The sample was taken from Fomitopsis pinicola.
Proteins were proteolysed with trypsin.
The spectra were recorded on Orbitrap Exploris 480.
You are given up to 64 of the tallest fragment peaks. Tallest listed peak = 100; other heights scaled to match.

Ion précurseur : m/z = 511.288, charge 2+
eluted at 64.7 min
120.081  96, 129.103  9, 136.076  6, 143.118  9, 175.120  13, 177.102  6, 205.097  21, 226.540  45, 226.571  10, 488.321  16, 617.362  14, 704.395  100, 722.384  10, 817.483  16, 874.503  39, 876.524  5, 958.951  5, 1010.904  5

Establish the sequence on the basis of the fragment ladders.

Precursor (2+) at m/z 511.288: neutral mass 1020.561 Da.

The y series goes from the C-terminus, and its starting value is water plus a proton (19.018):
y1 175.120: +156.102 = R
y? 488.321: +313.201 = a gap that this step does not resolve
y? 617.362: +129.041 = E
y? 704.395: +87.033 = S
y? 817.483: +113.088 = L/I
y? 874.503: +57.020 = G
Last y ion to whole peptide (MH+): 147.07 = F

From these steps alone: FGLSE[313.201]R. Mass does not tell L from I, so L stands for either.

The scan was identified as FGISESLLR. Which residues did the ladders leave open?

313.201: SLL, 313.200 by calculation
The whole peptide comes to 1020.560 Da, against 1020.561 measured.

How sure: 0.99
What each peak is: [(175.120, "y1"), (488.321, "y4"), (617.362, "y5"), (704.395, "y6"), (817.483, "y7"), (874.503, "y8"), (205.097, "b2"), (177.102, "a2"), (120.081, "imm(F)")]